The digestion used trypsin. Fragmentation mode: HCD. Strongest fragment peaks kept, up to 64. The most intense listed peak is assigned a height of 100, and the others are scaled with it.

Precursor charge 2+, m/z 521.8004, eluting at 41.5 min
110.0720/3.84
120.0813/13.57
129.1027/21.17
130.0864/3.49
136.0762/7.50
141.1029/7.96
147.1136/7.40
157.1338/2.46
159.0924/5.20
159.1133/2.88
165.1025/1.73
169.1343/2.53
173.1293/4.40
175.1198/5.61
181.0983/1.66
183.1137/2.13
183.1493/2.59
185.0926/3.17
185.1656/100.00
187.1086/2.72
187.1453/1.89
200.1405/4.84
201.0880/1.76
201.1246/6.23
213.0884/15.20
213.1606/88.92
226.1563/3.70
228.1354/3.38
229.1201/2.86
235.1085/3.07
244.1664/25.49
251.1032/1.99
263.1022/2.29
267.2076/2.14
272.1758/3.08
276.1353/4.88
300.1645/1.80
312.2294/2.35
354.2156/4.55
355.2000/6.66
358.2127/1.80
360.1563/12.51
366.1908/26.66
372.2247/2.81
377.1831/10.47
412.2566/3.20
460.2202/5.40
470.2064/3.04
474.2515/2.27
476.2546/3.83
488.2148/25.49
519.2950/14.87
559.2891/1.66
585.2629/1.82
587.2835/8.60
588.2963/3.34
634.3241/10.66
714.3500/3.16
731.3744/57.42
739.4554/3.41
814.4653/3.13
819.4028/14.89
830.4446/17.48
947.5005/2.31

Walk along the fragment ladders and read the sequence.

With m/z 521.8004 and charge 2+, the precursor has a neutral mass of 1041.586 Da.

Start at 19.018 (water plus a proton) and follow the y series from the C-terminus:
y1 147.1136: +128.0958 = K
y2 244.1664: +97.0528 = P
y3 372.2247: +128.0583 = Q
y4 519.2950: +147.0703 = F
y5 634.3241: +115.0291 = D
y6 731.3744: +97.0503 = P
y7 830.4446: +99.0702 = V
Last y ion to MH+: 212.15 = possibly L/I + V (order not shown)

b series, read from the N-terminus, starting from a proton (1.007):
b2 213.1606: +212.1533 = possibly L/I + V (order not shown)
b3 312.2294: +99.0688 = V

Putting the steps together: <212.1533>VPDFQPK. This is not a full sequence.

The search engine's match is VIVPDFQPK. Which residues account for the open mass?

212.1533 Da is VI, whose residues add up to 212.152.
The peptide's calculated mass is 1041.586 Da.

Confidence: 99%
Ions assigned:
y1 147.1136
y2 244.1664
y3 372.2247
y4 519.2950
y5 634.3241
y6 731.3744
y6^2 366.1908
y7 830.4446
b2 213.1606
b3 312.2294
y1-H2O 129.1027
y1-NH3 130.0864
y2-H2O 226.1563
y3-H2O 354.2156
y3-NH3 355.2000
y6-NH3 714.3500
a2 185.1656
internal-PD-CO 185.0926
internal-PD 213.0884
internal-DF-CO 235.1085
internal-DF 263.1022
internal-FQ 276.1353
internal-PDF 360.1563
internal-PDFQ 488.2148
imm. F 120.0813